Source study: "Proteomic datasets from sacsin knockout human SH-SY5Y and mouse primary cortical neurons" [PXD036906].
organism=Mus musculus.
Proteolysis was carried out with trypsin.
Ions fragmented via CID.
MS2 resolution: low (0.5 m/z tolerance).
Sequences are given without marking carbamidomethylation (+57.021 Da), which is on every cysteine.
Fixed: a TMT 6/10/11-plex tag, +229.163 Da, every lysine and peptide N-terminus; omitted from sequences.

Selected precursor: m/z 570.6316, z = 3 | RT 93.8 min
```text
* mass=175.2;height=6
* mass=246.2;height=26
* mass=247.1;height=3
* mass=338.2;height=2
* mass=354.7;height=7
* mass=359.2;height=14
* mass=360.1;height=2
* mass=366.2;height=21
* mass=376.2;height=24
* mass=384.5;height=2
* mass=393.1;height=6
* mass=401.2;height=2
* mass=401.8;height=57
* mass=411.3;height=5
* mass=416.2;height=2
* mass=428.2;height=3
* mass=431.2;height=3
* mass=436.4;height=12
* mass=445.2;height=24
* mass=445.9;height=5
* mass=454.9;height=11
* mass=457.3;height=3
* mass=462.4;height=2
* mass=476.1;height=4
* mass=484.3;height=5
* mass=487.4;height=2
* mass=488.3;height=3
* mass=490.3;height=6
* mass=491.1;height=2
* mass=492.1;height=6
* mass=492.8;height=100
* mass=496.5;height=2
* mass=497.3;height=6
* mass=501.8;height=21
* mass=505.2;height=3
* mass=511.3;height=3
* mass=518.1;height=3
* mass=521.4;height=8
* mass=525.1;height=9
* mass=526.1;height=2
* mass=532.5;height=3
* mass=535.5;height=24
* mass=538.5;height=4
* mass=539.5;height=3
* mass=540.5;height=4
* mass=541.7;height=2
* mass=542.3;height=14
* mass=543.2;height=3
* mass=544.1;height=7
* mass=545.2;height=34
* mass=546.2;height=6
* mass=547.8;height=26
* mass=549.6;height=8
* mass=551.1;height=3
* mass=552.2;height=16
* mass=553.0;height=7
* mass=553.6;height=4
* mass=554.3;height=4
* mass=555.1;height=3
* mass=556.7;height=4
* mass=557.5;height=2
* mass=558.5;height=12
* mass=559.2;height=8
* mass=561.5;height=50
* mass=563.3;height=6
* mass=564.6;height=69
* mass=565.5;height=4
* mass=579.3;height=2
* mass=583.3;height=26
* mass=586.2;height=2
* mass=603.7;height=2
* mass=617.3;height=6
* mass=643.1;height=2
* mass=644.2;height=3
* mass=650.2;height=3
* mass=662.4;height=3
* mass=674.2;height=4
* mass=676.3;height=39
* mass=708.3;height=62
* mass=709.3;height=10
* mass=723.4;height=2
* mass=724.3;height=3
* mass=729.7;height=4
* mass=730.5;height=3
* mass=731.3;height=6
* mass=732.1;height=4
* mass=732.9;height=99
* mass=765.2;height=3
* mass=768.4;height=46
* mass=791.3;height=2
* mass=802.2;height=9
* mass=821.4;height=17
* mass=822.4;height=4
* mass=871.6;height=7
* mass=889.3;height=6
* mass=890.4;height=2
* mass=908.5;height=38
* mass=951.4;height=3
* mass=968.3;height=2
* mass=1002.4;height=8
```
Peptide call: GSDQNASLYWLAR
Estimated confidence: 0.99
PTMs: only the fixed ones
Explained intensity: 67%
Cleavages seen: 9 of 12
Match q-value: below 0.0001
Protein: ATPase WRNIP1 (Wrnip1, Q91XU0)
Position in protein: 507-519
Residues whose order the peaks leave open: G1-Q4
Labelled peaks: 246.2: y2 | 359.2: y3 | 360.1: y3 M+1 | 366.2: b5(2+) | 401.8: b6(2+) | 436.4: b7-18(2+) | 445.2: b7(2+) | 454.9: y7(2+) | 492.8: b8-18(2+) | 501.8: b8(2+) | 545.2: y4 | 546.2: y4 M+1 | 547.8: y9(2+) | 564.6: precursor-18(3+) | 583.3: b9(2+) | 617.3: b4 | 676.3: b10(2+) | 708.3: y5 | 709.3: y5 M+1 | 731.3: b5 | 732.9: b11(2+) | 768.4: b12(2+) | 802.2: b6 | 821.4: y6 | 822.4: y6 M+1 | 889.3: b7 | 890.4: b7 M+1 | 908.5: y7 | 1002.4: b8